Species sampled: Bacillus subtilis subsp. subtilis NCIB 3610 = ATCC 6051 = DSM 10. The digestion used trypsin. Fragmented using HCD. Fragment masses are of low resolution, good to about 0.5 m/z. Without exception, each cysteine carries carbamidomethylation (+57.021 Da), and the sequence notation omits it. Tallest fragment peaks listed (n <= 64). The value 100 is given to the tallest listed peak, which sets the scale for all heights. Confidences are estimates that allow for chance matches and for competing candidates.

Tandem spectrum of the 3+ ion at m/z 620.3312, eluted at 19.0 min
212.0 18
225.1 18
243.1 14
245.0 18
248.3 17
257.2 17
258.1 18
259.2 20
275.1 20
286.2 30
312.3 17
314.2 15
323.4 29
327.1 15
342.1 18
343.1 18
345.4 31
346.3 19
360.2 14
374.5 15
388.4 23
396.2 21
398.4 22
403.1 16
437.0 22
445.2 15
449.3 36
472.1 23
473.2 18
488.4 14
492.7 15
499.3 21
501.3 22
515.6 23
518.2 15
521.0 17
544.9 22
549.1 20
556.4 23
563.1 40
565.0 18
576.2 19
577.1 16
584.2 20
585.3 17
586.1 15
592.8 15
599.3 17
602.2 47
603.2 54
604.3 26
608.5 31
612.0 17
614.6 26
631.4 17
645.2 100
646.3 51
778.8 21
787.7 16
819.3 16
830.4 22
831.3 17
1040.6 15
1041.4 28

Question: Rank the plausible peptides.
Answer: GDIASHHTPIGKPVSNTK
Reliability: 0.99
Could also be: none close

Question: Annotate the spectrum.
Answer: 248.3: y2 +TK, 449.3: y4 +SN, 645.2: y6 +PV, 323.4: y6^2+, 830.4: y8 +GK, 1040.6: y10 +PI, 521.0: y10^2+, 787.7: y15^2+, 286.2: b3 +GDI, 819.3: b8, 515.6: b10^2+ +PI, 258.1: a3, 563.1: y16^3+ or b6-H2O, 614.6: parent-H2O^3+, 646.3: y6 iso1

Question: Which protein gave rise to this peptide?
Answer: Polyketide synthase PksN (pksN, O31782), residues 782 to 799.

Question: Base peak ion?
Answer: m/z 645.2 is labelled y6, which refers to the last 6 residues (PVSNTK), charge 1+.

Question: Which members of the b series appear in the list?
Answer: b3, b8 and b10.

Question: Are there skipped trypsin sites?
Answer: No, none.